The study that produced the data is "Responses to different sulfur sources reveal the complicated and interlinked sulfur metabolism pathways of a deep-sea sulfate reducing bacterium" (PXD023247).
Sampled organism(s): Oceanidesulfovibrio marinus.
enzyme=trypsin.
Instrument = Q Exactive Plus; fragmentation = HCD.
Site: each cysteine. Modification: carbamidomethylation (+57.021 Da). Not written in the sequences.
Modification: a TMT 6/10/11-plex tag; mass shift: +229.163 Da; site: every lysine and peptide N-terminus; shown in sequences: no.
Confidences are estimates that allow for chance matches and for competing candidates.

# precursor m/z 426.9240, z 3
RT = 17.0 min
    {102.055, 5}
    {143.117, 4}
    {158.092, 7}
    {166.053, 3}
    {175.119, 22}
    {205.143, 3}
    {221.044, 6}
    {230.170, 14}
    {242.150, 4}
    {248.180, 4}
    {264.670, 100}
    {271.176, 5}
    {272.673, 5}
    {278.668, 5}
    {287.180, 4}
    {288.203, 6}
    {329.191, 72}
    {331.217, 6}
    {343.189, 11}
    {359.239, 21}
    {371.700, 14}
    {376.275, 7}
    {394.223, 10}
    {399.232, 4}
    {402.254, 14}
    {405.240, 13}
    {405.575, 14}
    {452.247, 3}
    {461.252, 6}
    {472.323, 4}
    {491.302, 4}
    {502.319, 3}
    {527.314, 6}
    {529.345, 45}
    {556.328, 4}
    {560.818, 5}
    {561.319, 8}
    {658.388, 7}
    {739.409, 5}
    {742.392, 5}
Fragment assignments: 230.17 cleaved tag, 376.28 y1, 527.31 b3-NH3, 272.67 b3 2+, 491.30 y2, 452.25 b6 2+
Peptide: ASRPFDK
Estimated probability: 0.90
Modified residues: only the fixed ones | Calculated monoisotopic mass: 1277.7498 Da | Bonds covered: 3 of 6 | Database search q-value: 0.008 | Protein's organism: Oceanidesulfovibrio marinus | Measured neutral mass: 1277.750 Da